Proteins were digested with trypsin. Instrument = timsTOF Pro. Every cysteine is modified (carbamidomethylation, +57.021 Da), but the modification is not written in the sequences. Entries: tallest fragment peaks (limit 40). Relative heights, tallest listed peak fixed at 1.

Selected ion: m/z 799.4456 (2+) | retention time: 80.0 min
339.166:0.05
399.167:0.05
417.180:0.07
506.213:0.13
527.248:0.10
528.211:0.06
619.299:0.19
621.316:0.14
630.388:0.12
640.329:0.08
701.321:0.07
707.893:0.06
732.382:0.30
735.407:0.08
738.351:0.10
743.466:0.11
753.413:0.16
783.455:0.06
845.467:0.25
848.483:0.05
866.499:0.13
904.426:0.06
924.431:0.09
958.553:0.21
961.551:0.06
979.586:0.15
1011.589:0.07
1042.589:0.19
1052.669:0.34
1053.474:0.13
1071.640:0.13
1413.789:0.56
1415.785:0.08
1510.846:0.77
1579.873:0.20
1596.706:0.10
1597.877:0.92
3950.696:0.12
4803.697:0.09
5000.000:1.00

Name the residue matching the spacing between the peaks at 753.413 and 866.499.
The gap amounts to 113.086; the matching residue is leucine or isoleucine (L/I) at residue mass 113.084.

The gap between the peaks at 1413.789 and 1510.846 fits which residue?
The difference is 97.057, which corresponds to proline (P), residue mass 97.053.

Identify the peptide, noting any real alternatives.
SPPGSTLLLILNCGR
ID confidence: confident

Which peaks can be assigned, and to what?
mz,ion
339.166,b4
506.213,y4
527.248,b6
619.299,y5
640.329,b7
732.382,y6
735.407,b8-H2O
753.413,b8
845.467,y7
848.483,b9-H2O
866.499,b9
958.553,y8
979.586,b10
1071.640,y9
1413.789,y13
1510.846,y14
1597.877,p